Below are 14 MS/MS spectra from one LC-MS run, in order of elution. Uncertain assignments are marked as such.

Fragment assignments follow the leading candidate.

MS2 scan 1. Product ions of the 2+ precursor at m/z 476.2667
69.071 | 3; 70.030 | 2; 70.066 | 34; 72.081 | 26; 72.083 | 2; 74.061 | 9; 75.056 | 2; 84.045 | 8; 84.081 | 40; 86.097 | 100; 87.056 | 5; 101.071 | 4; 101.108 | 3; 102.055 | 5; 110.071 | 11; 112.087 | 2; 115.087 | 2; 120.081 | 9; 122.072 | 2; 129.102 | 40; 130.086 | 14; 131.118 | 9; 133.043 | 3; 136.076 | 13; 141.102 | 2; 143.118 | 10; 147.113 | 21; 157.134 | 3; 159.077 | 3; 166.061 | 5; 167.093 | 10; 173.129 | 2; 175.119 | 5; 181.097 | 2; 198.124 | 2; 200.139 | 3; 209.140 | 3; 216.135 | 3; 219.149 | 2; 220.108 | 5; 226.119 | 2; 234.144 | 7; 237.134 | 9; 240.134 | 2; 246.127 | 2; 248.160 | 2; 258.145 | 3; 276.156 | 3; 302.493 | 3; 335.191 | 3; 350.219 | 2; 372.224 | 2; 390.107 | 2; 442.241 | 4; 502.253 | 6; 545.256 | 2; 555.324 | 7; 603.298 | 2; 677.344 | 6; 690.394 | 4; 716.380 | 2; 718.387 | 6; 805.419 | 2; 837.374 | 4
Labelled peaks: -
Best hit: no peptide assigned

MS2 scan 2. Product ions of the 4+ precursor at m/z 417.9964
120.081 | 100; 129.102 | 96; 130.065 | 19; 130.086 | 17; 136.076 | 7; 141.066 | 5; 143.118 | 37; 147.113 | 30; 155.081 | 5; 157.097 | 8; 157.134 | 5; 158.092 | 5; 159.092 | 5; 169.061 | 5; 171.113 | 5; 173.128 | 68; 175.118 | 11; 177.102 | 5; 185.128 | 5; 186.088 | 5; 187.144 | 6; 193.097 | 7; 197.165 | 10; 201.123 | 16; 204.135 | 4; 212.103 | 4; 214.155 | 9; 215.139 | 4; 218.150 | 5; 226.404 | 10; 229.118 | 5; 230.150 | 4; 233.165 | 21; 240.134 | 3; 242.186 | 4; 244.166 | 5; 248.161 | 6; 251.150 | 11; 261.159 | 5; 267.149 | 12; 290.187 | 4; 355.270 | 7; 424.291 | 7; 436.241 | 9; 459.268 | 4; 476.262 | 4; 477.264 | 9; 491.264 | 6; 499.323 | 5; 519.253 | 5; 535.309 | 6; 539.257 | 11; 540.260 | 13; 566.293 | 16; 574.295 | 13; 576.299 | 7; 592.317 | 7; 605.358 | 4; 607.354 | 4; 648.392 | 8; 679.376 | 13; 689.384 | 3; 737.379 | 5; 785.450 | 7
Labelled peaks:
* 147.113 = y1 +K
* 248.161 = y2 +T
* 436.241 = y4 +ST
* 535.309 = y5 +V
* 648.392 = y6 +L
* 785.450 = y7 +H
* 242.186 = b2 +KL
* 355.270 = b3 +L
* 499.323 = b5 +SG
* 129.102 = y1-H2O
* 130.086 = y1-NH3
* 230.150 = y2-H2O
* 424.291 = b4-H2O
Best hit: KLLSGGNTLHLVSTTK
Confidence: good
Molecular formula: C73H129N21O23 | Specificity: one end was not made by the enzyme | Order taken from the database: K1-L2, S4-G5, G6-L9, S13-T14

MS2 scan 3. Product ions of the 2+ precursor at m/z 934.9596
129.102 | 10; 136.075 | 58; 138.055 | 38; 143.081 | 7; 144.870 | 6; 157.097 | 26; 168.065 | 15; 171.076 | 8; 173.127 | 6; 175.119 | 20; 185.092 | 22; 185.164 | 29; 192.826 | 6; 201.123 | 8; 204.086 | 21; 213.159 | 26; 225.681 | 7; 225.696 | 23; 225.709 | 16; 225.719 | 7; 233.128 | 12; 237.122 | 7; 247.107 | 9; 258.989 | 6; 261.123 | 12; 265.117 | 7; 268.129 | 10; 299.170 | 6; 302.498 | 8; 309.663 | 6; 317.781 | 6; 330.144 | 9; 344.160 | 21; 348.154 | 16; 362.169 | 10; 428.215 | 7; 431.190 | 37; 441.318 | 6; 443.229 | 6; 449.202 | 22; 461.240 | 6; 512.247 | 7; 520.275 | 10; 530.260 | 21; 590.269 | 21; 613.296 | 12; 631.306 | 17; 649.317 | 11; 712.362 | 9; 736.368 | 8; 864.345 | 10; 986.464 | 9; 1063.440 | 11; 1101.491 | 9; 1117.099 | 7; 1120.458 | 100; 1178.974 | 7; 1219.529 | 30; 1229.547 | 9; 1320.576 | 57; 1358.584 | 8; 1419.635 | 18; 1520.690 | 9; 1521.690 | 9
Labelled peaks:
* 175.119 = y1 +R
* 736.368 = y6
* 986.464 = y8 +SY
* 1101.491 = y9 +D
* 1229.547 = y10 +Q
* 1358.584 = y11 +E
* 213.159 = b2 +IV
* 185.164 = a2
* 136.075 = Y immonium
Best hit: IVLGQEQDSYGGK(cam)FDR
Confidence: speculative
Not ruled out: IVLGQEQDSYGGKFD(cam)R, speculative

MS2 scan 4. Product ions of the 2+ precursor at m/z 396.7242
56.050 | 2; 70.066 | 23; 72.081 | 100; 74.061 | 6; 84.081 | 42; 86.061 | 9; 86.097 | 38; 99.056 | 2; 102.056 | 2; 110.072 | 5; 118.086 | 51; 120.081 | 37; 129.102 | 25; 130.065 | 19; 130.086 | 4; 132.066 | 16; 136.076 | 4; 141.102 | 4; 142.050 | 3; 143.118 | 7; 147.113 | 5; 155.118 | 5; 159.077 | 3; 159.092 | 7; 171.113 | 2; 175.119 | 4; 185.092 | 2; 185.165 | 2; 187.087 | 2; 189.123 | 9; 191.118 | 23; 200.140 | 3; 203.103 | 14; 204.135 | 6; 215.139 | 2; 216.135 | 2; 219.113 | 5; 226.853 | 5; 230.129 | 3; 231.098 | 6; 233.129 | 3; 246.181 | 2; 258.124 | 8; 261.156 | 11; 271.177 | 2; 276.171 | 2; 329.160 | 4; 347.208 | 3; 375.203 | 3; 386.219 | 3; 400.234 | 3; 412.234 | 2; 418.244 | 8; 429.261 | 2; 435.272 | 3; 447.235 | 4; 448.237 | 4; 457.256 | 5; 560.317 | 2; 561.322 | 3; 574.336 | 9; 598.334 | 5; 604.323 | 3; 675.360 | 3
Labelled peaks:
* 118.086 = y1 +V
* 189.123 = y2 +A
* 375.203 = y3 +W
* 574.336 = y5 +KA
* 219.113 = b2 +AF
* 347.208 = b3 +K
* 418.244 = b4 +A
* 604.323 = b5 +W
* 675.360 = b6 +A
* 171.113 = y2-H2O
* 400.234 = b4-H2O
* 191.118 = a2
* 200.140 = internal-KA
* 230.129 = internal-AW-CO
* 258.124 = internal-AW
* 276.171 = internal-FK
* 329.160 = internal-AWA
* 386.219 = internal-KAW
* 457.256 = internal-KAWA
* 72.081 = V immonium
* 84.081 = K-NH3 immonium
* 120.081 = F immonium
* 159.092 = W immonium
Best hit: AFKAWAV
Confidence: good
Molecular formula: C40H57N9O8 | Specificity: one end was not made by the enzyme | Order taken from the database: A1-F2

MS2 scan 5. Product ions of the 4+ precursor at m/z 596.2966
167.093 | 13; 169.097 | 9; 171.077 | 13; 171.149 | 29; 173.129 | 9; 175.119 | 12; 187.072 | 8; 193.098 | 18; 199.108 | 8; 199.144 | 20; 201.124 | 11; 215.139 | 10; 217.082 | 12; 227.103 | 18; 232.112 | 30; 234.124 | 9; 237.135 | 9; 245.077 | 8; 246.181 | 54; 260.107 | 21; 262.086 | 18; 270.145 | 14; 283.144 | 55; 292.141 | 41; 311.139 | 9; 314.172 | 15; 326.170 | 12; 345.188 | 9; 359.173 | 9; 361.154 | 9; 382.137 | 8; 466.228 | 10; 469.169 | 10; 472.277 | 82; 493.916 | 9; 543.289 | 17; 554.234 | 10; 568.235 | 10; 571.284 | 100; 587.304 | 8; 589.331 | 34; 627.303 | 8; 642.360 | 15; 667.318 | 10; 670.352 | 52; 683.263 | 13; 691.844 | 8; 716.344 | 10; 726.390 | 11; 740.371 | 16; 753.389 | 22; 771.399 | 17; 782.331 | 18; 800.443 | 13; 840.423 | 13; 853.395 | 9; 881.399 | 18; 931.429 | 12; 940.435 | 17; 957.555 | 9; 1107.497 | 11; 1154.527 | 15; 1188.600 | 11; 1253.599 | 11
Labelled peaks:
* 246.181 = y2 +VK
* 472.277 = y4 +PE
* 587.304 = y5 +D
* 716.344 = y6 +E
* 940.435 = y8 +SH
* 1154.527 = y10 +DV
* 1253.599 = y11 +V
* 627.303 = y11++
* 345.188 = b3 +SRT
* 571.284 = b5 +PE
* 670.352 = b6 +V
* 771.399 = b7 +T
* 931.429 = b8 +C(cam)
* 753.389 = b7-H2O
* 543.289 = a5
* 642.360 = a6
* 314.172 = internal-VVD
* 326.170 = internal-PEV
* 359.173 = internal-C(cam)VV
* 361.154 = internal-VTC(cam)
* 382.137 = internal-HED
* 469.169 = internal-SHED
Best hit: SRTPEVTC(cam)VVVDVSHEDPEVK
Confidence: firm
Molecular formula: C100H164N28O37S | Specificity: one end was not made by the enzyme | Order taken from the database: S1-T3, P4-E5, D12-V13, S14-H15, P18-E19, V20-K21

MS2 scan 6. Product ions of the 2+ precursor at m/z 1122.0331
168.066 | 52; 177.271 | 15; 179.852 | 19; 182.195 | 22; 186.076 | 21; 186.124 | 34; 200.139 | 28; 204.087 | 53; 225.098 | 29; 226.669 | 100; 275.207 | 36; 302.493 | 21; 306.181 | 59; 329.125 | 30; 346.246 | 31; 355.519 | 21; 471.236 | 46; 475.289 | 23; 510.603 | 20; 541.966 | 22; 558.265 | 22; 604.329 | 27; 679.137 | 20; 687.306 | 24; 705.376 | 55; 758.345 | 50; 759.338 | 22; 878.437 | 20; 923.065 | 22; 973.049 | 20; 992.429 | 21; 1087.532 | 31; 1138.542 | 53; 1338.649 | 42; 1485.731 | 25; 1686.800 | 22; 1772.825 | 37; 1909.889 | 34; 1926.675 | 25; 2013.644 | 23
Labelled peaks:
* 275.207 = y2 +KK
* 346.246 = y3 +A
* 475.289 = y4 +E
* 604.329 = y5 +E
* 705.376 = y6 +T
* 1138.542 = y10
* 1338.649 = y12 +TV
* 1485.731 = y13 +F
* 1772.825 = y16 +SEA
* 1909.889 = y17 +H
* 471.236 = b3 +(cam)-LYH
* 558.265 = b4 +S
* 687.306 = b5 +E
* 758.345 = b6 +A
* 1087.532 = b9-H2O
* 306.181 = a2
* 200.139 = internal-AK
* 225.098 = internal-HS
Best hit: (cam)-LYHSEAFTVNFGDTEEAKK
Confidence: fair

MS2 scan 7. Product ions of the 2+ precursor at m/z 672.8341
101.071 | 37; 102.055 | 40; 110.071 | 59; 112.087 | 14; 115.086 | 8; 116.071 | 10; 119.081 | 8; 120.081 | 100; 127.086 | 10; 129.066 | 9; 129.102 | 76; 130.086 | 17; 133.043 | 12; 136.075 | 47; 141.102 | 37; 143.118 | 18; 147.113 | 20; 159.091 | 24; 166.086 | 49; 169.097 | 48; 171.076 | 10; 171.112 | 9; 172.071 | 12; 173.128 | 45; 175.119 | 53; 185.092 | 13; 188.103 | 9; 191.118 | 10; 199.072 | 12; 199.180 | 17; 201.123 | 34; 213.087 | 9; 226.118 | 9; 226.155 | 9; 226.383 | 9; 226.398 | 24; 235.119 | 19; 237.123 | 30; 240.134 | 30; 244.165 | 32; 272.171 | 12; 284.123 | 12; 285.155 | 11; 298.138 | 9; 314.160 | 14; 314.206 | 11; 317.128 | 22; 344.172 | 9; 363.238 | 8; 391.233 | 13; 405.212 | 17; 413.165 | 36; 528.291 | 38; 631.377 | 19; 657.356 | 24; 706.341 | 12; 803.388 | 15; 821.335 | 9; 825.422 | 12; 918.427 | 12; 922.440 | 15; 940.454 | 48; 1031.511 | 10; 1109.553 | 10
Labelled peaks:
* 166.086 = y1 +F
* 237.123 = y2 +A
* 405.212 = y4 +PA
* 235.119 = b2 +HP
* 528.291 = b5 +PPV
* 825.422 = b8 +PAE
* 940.454 = b9 +D
* 314.160 = b3-H2O
* 922.440 = b9-H2O
* 240.134 = internal-PAA
* 284.123 = internal-DPA
* 298.138 = internal-PAE
* 391.233 = internal-PPPV
* 413.165 = internal-PAED
* 102.055 = E immonium
* 110.071 = H immonium
* 120.081 = F immonium
Best hit: HPPPVPAEDPAAF
Confidence: firm
Molecular formula: C63H89N15O18 | Specificity: one end was not made by the enzyme | Order taken from the database: H1-P2, P3-V5, P6-E8, P10-A11

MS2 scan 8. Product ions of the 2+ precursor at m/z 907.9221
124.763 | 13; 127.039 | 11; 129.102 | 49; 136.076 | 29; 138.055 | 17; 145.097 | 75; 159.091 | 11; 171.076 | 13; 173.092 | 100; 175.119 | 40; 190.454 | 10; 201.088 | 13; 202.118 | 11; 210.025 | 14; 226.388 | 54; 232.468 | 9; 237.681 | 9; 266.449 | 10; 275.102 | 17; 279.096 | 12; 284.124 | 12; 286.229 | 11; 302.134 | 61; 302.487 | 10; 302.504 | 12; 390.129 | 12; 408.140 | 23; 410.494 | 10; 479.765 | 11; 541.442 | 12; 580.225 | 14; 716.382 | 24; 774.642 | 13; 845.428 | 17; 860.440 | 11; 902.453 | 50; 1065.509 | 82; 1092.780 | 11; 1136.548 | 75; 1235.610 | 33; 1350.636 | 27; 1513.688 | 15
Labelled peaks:
* 175.119 = y1 +R
* 716.382 = y5
* 845.428 = y6 +E
* 902.453 = y7 +G
* 1065.509 = y8 +Y
* 1136.548 = y9 +A
* 1235.610 = y10 +V
* 1350.636 = y11 +D
* 173.092 = b2 +TA
* 302.134 = b3 +E
* 580.225 = b5 +YD
* 284.124 = b3-H2O
* 145.097 = a2
* 201.088 = internal-AE
* 279.096 = internal-YD
* 390.129 = internal-EYD-H2O
* 408.140 = internal-EYD
* 136.076 = Y immonium
Best hit: TAEYDVAYGESH(cam)LFR
Confidence: fair

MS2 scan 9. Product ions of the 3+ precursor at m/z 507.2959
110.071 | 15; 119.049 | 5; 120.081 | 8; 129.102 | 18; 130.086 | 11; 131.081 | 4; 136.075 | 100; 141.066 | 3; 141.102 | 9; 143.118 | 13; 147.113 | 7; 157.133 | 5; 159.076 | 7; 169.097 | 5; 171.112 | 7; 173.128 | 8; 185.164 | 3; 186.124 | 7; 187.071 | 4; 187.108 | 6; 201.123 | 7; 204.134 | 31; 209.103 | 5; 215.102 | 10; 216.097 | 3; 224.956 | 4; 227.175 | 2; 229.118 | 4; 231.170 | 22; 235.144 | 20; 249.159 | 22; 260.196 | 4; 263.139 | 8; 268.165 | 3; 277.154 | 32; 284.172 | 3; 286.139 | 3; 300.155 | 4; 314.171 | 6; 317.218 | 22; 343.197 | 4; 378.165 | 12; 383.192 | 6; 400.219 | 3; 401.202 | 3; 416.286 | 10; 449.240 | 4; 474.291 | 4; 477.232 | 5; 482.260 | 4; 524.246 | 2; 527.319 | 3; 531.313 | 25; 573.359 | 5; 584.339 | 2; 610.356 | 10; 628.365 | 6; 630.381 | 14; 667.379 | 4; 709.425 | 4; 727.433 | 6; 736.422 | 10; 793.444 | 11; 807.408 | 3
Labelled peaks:
* 204.134 = y1 +K(cam)
* 317.218 = y2 +L
* 416.286 = y3 +V
* 531.313 = y4 +D
* 630.381 = y5 +V
* 793.444 = y6 +Y
* 343.197 = b3 +VKD
* 527.319 = b5 +LA
* 628.365 = b6 +T
* 727.433 = b7 +V
* 186.124 = y1-H2O
* 187.108 = y1-NH3
* 610.356 = b6-H2O
* 709.425 = b7-H2O
* 173.128 = internal-TV-CO
* 201.123 = internal-TV
* 215.102 = internal-VD
* 229.118 = internal-DL
* 235.144 = internal-VY-CO
* 263.139 = internal-VY
* 300.155 = internal-DLA
* 314.171 = internal-VDV
* 378.165 = internal-YVD
* 401.202 = internal-DLAT
* 477.232 = internal-VYVD
* 136.075 = Y immonium
Best hit: VKDLATVYVDVLK(cam)
Confidence: fair

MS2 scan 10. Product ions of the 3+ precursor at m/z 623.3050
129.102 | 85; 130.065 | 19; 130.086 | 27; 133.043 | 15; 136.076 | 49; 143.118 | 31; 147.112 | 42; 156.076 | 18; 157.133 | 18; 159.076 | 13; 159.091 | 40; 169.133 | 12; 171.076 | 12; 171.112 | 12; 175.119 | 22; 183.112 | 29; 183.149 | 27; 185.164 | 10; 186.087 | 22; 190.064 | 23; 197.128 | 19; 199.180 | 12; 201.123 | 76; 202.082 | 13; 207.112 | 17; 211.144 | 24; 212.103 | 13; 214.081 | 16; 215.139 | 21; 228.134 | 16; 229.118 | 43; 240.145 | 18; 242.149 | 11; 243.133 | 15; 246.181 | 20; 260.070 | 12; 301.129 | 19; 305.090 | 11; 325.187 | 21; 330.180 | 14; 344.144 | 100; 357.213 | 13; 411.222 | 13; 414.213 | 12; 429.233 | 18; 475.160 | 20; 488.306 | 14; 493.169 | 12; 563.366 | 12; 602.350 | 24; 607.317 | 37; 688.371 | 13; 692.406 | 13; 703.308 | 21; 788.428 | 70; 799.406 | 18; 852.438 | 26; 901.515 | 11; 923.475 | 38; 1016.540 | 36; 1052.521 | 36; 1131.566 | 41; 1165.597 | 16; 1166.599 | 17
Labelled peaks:
* 147.112 = y1 +K
* 563.366 = y4 +FLR
* 692.406 = y5 +E
* 852.438 = y6 +C(cam)
* 923.475 = y7 +A
* 1052.521 = y8 +E
* 1165.597 = y9 +L
* 688.371 = y11++ +PL
* 305.090 = b2 +(cam)-C(cam)S
* 493.169 = b4 +TS
* 703.308 = b6 +PL
* 129.102 = y1-H2O
* 130.086 = y1-NH3
* 475.160 = b4-H2O
* 190.064 = a1
* 133.043 = C(cam) immonium
* 1166.599 = y9 M+1
Best hit: (cam)-C(cam)STSPLLEAC(cam)EFLRK
Confidence: fair

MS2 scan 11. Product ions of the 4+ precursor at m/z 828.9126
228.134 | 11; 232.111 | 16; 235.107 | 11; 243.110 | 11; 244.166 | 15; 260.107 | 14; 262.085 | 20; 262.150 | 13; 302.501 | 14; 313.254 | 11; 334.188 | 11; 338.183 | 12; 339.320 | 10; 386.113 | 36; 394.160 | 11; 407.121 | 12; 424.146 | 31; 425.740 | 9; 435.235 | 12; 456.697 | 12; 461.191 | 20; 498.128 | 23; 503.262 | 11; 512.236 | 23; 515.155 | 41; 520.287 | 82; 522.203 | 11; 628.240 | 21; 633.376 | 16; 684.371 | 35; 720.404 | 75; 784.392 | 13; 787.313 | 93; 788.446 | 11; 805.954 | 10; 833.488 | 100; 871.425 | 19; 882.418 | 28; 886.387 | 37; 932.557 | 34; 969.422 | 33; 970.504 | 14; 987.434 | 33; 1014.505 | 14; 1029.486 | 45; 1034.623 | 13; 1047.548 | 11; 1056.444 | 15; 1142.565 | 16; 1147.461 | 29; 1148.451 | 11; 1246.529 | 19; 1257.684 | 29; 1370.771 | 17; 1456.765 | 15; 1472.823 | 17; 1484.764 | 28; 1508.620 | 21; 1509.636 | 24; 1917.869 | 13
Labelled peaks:
* 520.287 = y4
* 633.376 = y5 +L
* 720.404 = y6 +S
* 833.488 = y7 +I
* 932.557 = y8 +V
* 1257.684 = y11 +SHT
* 1370.771 = y12 +I
* 461.191 = b3 +(cam)-SC(cam)R
* 787.313 = b6 +PND
* 394.160 = b6++
* 886.387 = b7 +V
* 987.434 = b8 +T
* 1147.461 = b9 +C(cam)
* 1246.529 = b10 +V
* 1508.620 = b12 +FD
* 503.262 = y4-NH3
* 969.422 = b8-H2O
* 232.111 = internal-C(cam)V-CO
* 260.107 = internal-C(cam)V
* 262.085 = internal-TC(cam)
* 334.188 = internal-PVH
* 338.183 = internal-VHT
* 435.235 = internal-PVHT
* 522.203 = internal-C(cam)VFD
* 1509.636 = b12 M+1
Best hit: (cam)-SC(cam)RPNDVTC(cam)VFDPVHTISHTVISLPTFR
Confidence: fair

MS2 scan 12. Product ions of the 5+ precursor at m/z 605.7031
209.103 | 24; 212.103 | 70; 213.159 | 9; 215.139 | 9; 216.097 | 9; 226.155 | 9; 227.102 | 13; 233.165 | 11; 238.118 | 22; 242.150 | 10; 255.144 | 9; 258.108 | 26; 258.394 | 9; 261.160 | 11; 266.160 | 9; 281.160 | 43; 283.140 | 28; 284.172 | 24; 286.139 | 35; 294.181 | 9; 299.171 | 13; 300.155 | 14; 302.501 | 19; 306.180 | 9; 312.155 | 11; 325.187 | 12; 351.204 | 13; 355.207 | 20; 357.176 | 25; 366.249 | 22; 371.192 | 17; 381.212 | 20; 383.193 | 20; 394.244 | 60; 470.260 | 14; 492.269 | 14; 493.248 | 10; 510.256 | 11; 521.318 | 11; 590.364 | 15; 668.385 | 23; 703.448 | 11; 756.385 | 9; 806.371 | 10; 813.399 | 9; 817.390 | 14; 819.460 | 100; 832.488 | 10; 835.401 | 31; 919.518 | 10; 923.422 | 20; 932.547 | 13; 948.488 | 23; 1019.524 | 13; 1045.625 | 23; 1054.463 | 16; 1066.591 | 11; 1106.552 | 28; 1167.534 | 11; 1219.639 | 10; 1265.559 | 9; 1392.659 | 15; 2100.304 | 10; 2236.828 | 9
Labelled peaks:
* 284.172 = y2 +HK
* 355.207 = y3 +A
* 492.269 = y4 +H
* 835.401 = y7 +S(fo)DL
* 948.488 = y8 +L
* 1019.524 = y9 +A
* 1106.552 = y10 +S
* 1219.639 = y11 +L
* 286.139 = b3 +VAD
* 357.176 = b4 +A
* 470.260 = b5 +L
* 756.385 = b8 +TNA
* 1392.659 = b14
* 266.160 = y2-H2O
* 817.390 = y7-H2O
* 923.422 = y17-NH3++
* 242.150 = internal-AVA
* 258.108 = internal-ADA
* 283.140 = internal-PNA
* 299.171 = internal-NAL
* 300.155 = internal-DAL
* 371.192 = internal-ADAL
Best hit: VADALTNAVAHVDDMPNALSALS(fo)DLHAHK
Confidence: tentative

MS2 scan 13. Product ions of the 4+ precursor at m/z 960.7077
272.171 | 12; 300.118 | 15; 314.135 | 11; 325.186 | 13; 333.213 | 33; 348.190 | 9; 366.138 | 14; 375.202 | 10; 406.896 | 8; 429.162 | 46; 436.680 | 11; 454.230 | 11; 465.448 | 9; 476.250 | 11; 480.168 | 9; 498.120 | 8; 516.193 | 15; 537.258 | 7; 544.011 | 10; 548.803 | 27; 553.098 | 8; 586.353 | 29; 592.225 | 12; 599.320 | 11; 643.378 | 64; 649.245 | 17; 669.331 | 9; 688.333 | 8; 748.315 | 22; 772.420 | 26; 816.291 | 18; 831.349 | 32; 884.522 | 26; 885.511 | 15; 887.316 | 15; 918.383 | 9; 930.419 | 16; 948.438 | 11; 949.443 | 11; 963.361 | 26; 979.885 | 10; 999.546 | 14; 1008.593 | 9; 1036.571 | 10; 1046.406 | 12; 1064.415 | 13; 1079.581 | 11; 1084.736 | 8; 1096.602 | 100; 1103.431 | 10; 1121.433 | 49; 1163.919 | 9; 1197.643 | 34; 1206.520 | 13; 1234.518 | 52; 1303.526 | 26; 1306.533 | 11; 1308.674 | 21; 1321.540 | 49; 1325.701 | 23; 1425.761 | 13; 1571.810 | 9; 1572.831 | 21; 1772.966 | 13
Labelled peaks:
* 333.213 = y3 +SVK
* 586.353 = y6 +PGV
* 643.378 = y7 +G
* 772.420 = y8 +E
* 885.511 = y9 +L
* 999.546 = y10 +N
* 1096.602 = y11 +P
* 548.803 = y11++
* 1197.643 = y12 +T
* 599.320 = y12++
* 1325.701 = y13 +Q
* 816.291 = b7
* 963.361 = b8 +F
* 1064.415 = b9 +T
* 1121.433 = b10 +G
* 1234.518 = b11 +L
* 1321.540 = b12 +S
* 1079.581 = y11-NH3
* 1308.674 = y13-NH3
* 1046.406 = b9-H2O
* 1103.431 = b10-H2O
* 1303.526 = b12-H2O
* 1206.520 = a11
* 300.118 = internal-SPD
* 314.135 = internal-PDT
* 325.186 = internal-PNL
* 348.190 = internal-TVF
* 375.202 = internal-FVQ
* 429.162 = internal-PDTD
* 454.230 = internal-PNLE
* 476.250 = internal-FVQT
* 592.225 = internal-PDTDY
* 649.245 = internal-PDTDYG
Best hit: (cam)-GSETSHC(cam)FTGLSPDTDYGVTVFVQTPNLEGPGVSVK
Confidence: speculative
Not ruled out: GSETSH(cam)C(cam)FTGLSPDTDYGVTVFVQTPNLEGPGVSVK, speculative

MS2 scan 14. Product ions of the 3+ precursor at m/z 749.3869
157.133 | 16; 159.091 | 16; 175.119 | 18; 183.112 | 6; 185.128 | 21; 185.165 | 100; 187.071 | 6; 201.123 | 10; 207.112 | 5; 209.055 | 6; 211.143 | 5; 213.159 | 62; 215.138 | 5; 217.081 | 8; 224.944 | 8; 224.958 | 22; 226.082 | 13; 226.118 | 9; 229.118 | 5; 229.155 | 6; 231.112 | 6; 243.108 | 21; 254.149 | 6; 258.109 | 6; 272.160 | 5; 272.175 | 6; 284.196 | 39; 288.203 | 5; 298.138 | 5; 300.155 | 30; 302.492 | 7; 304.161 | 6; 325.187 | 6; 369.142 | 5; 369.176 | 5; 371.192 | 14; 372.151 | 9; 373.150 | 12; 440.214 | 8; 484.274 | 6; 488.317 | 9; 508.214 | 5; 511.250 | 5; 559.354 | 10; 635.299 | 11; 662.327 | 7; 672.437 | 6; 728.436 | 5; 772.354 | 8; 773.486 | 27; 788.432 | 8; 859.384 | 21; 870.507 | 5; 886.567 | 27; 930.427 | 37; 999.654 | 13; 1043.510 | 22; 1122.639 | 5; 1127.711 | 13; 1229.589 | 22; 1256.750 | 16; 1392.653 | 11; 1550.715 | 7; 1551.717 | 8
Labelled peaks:
* 175.119 = y1 +R
* 304.161 = y2 +E
* 635.299 = y5 +TTE
* 772.354 = y6 +H
* 859.384 = y7 +S
* 930.427 = y8 +A
* 1043.510 = y9 +I
* 1229.589 = y10 +W
* 1392.653 = y11 +Y
* 1550.715 = y13 +SA
* 213.159 = b2 +VI
* 284.196 = b3 +A
* 185.165 = a2
* 157.133 = internal-IA-CO
* 183.112 = internal-LS-H2O
* 185.128 = internal-IA
* 187.071 = internal-DA
* 201.123 = internal-LS
* 229.118 = internal-LD
* 254.149 = internal-ALS-H2O
* 272.160 = internal-ALS
* 300.155 = internal-ALD
* 371.192 = internal-ALDA
* 159.091 = W immonium
* 1551.717 = y13 M+1
Best hit: VIALDALSAYWIASHTTEER
Confidence: firm
Molecular formula: C101H156N26O32 | Specificity: one end was not made by the enzyme | Order taken from the database: V1-I2, L4-L7, S8-A9, T16-E18

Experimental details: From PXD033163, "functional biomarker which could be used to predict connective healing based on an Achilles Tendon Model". Species sampled: Homo sapiens. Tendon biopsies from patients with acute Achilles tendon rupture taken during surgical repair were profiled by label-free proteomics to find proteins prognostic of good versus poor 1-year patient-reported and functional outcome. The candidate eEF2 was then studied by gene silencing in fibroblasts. The protease here was trypsin. Frag. method: HCD.